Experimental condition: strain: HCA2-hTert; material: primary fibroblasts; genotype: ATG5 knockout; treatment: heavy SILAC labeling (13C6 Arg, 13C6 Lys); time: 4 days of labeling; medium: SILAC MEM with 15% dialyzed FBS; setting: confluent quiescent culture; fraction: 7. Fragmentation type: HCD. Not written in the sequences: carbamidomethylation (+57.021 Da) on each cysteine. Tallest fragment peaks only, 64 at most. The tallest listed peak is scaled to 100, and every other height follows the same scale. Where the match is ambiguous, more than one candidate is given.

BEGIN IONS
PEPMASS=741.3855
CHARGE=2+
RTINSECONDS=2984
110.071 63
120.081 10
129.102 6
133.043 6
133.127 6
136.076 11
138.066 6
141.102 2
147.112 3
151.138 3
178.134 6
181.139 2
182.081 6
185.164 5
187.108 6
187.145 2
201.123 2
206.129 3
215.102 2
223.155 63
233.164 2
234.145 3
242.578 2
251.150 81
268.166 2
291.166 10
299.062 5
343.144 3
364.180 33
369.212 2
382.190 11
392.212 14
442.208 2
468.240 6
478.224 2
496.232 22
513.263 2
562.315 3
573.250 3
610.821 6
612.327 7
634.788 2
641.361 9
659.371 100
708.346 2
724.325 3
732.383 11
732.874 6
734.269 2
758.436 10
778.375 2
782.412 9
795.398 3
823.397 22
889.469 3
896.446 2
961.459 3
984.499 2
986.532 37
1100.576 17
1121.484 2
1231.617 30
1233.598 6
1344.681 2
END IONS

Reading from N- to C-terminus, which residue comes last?
That is lysine (K).

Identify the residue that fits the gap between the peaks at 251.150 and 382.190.
The gap is 131.040, which matches methionine (M), residue mass 131.040.

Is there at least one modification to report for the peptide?
Negative.

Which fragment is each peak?
y1 147.112, y2 234.145, y3 291.166, y4 392.212, y6 562.315, y7 659.371, y8 758.436, y10 986.532, y11 1100.576, y12 1231.617, b2 251.150, b3 382.190, b4 496.232, b6 724.325, b7 823.397, y1-18 129.102, y7-18 641.361, b3-18 364.180, b4-18 478.224, a2 223.155, a4 468.240, a7 795.398, precursor-18(2+) 732.383, precursor-17(2+) 732.874, int(PGL) 268.166, int(MNP) 343.144, int(PGLT) 369.212, int(NPMV) 442.208, int(PGLTGS) 513.263, immonium H 110.071

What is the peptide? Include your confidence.
- HLMNPMVPGLTGSK (99%)

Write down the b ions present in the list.
b2, b3, b4, b6 and b7.

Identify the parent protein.
Tyrosine--tRNA ligase, cytoplasmic (YARS1, P54577), residues 209 to 222.

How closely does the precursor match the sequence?
Calculated m/z 741.3838 implies an error of +2.3 ppm.

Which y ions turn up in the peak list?
y1, y2, y3, y4, y6, y7, y8, y10, y11 and y12.